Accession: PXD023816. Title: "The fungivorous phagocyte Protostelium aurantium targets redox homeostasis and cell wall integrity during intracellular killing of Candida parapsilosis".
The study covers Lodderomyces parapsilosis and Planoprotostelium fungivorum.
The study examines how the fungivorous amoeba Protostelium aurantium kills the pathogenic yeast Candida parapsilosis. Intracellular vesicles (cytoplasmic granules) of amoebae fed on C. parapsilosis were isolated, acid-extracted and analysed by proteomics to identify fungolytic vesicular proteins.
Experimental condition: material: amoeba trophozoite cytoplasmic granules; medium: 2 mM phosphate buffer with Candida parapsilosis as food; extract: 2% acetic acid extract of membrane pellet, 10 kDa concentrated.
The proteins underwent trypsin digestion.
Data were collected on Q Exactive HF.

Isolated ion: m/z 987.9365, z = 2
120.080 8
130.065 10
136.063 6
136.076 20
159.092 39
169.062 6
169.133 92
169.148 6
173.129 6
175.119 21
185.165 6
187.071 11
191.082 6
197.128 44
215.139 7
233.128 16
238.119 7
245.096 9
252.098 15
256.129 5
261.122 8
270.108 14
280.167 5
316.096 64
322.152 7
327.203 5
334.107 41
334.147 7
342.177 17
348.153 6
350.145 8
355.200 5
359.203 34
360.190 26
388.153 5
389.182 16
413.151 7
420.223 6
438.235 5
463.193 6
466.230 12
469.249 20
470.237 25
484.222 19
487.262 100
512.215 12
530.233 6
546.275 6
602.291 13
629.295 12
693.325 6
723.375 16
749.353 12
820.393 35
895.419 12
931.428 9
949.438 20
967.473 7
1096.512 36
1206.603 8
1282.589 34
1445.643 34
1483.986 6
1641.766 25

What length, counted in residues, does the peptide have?
The peptide has 16 residues.

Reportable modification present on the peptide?
Yes, this peptide carries oxidation on M3.

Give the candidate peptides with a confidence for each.
EGM[Oxidation]PVYWFEAFDQPSR
How sure: 99%

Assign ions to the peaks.
- y1, 175.119
- y3, 359.203
- y4, 487.262
- y5, 602.291
- y6, 749.353
- y7, 820.393
- y8, 949.438
- y9, 1096.512
- y10, 1282.589
- y11, 1445.643
- y13, 1641.766
- b2, 187.071
- b3, 334.107
- b5, 530.233
- y3-NH3, 342.177
- y4-H2O, 469.249
- y4-NH3, 470.237
- y8-H2O, 931.428
- b2-H2O, 169.062
- b3-CH4SO, 270.108
- b3-H2O, 316.096
- b4-H2O, 413.151
- b5-CH4SO, 466.230
- b5-H2O, 512.215
- b6-CH4SO, 629.295
- PV-CO internal, 169.133
- PV internal, 197.128
- M[Oxidation]P internal, 245.096
- FEA internal, 348.153
- PVY internal, 360.190
- immonium F, 120.080
- immonium Y, 136.076
- immonium W, 159.092